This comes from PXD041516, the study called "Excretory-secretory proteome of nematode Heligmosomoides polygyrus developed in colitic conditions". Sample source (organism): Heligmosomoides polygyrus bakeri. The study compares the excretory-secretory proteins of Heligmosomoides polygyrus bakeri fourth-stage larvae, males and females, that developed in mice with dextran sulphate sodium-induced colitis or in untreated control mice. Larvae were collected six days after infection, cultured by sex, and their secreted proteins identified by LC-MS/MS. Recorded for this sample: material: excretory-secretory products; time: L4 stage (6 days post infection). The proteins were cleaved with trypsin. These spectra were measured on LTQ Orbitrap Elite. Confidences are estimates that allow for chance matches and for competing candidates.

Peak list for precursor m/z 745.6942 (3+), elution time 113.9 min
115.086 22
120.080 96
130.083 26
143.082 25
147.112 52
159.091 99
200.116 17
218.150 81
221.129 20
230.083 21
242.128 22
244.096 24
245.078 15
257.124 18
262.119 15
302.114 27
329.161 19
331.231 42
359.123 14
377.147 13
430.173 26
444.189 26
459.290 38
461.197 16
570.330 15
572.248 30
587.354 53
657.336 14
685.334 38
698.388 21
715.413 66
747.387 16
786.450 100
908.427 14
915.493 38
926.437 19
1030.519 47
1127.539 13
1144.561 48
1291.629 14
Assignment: AAWDQLGTTFNDEAQQQLAK, firm, 99%
Mass error: +0.2 ppm | Matched intensity: 87% | Measured neutral mass: 2234.061 Da | Residues the ladder does not order: G7-T9
What each peak is: 786.450 is y7; 159.091 is imm(W); 120.080 is imm(F); 218.150 is y2; 715.413 is y6; 587.354 is y5; 147.112 is y1; 1144.561 is y10; 1030.519 is y9; 331.231 is y3; 685.334 is b6; 915.493 is y8; 459.290 is y4; 572.248 is b5; 302.114 is int(WD); 430.173 is int(WDQ); 444.189 is b4; 143.082 is b2; 115.086 is a2; 698.388 is y6-NH3; 329.161 is b3; 926.437 is b9-H2O; 257.124 is int(QQ); 262.119 is int(FN); 245.078 is int(DE); 570.330 is y5-NH3; 657.336 is a6; 1291.629 is y11; 359.123 is int(NDE); 1127.539 is y10-NH3; 377.147 is int(FND)